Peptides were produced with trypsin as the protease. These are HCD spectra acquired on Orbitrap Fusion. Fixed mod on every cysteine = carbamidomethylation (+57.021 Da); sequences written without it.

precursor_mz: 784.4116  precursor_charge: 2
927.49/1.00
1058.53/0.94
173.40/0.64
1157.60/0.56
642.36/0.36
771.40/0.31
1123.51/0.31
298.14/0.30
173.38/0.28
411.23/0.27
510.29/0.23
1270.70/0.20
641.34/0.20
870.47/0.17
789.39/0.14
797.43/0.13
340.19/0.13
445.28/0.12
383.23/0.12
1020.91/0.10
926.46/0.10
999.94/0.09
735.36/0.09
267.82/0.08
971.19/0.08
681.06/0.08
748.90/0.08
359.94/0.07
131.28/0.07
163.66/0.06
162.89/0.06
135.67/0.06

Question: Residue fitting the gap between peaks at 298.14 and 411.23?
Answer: The residue matching the gap of 113.09 is leucine or isoleucine (L/I), residue mass 113.08.

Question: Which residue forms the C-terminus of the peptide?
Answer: The residue is arginine (R).

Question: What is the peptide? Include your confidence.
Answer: {"APEIVMGVEPEIQR": "99%"}

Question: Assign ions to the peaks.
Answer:
298.14,b3+
340.19,internal PEI
411.23,b4+
510.29,b5+
641.34,b6+
642.36,y5+
748.90,y13++
771.40,y6+
797.43,b8+
870.47,y7+
926.46,b9+
927.49,y8+
1058.53,y9+
1157.60,y10+
1270.70,y11+

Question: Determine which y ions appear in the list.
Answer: y5, y6, y7, y8, y9, y10, y11 and y13.